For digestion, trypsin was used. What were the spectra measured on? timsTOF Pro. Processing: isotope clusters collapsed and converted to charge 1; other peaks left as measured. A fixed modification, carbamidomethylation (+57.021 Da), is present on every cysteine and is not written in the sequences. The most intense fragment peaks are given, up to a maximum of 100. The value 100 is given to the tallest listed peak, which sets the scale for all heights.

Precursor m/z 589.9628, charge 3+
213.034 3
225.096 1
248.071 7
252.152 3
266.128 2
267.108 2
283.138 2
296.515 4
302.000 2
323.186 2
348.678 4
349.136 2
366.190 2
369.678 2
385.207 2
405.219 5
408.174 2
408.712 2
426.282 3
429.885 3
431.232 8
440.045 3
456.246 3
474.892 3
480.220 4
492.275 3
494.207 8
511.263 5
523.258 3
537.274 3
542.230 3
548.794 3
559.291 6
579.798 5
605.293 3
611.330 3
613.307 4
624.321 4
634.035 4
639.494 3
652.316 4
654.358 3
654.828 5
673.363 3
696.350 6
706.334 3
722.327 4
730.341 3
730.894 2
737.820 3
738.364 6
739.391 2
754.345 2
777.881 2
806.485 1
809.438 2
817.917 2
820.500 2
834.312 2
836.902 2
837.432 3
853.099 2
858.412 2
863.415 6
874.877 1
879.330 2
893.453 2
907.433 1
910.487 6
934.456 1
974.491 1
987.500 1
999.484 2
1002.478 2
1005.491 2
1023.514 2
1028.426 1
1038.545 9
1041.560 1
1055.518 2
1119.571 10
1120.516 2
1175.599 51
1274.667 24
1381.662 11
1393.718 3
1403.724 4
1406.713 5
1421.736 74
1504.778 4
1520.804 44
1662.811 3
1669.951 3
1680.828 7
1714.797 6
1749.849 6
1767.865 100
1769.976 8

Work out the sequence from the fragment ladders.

The precursor m/z of 589.9628 at charge 3+ translates to a neutral mass of 1766.867 Da.

y fragments, read from the C-terminus, starting with one water and one proton (19.018):
y(n) 431.232: +412.214 = an unassigned stretch
y(n) 559.291: +128.059 = Q
y(n) 696.350: +137.059 = H
y(n) 809.438: +113.088 = L/I
y(n) 910.487: +101.049 = T
y(n) 1038.545: +128.058 = Q
y(n) 1175.599: +137.054 = H
y(n) 1274.667: +99.068 = V
y(n) 1421.736: +147.069 = F
y(n) 1520.804: +99.068 = V
y(n) 1680.828: +160.024 = C(+57.02)
Difference between MH+ and the last y ion: 87.05 = S

b series from the N-terminal end, starting value H+ (1.007):
b2 248.071: +247.064 = a gap (could be C(+57.02) + S, in either order)
b4 494.207: +246.136 = a gap (could be F + V, in either order)
b6 730.341: +236.134 = a gap (could be H + V, in either order)

What the steps support is SCVFVHQTLHQ[gap 412.214]; they leave the rest open. L stands for leucine or isoleucine, which have the same mass.

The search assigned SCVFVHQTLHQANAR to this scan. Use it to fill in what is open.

Gap 412.214 -> ANAR (412.218)
Its calculated mass is 1766.863 Da, and the precursor gives 1766.867.

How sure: almost certain
Identified fragments: 1767.865: prec, 1421.736: y12, 1175.599: y10, 1520.804: y13, 1274.667: y11, 1038.545: y9, 431.232: y4, 494.207: b4, 1680.828: y14, 248.071: b2, 696.350: y6, 559.291: y5, 910.487: y8, 511.263: y9-NH3(2+), 579.798: y10-NH3(2+), 405.219: y7(2+), 348.678: y6(2+), 1403.724: y12-H2O, 480.220: b8(2+), 605.293: b10(2+), 1662.811: y14-H2O, 730.341: b6, 893.453: y8-NH3, 809.438: y7, 1055.518: b9-NH3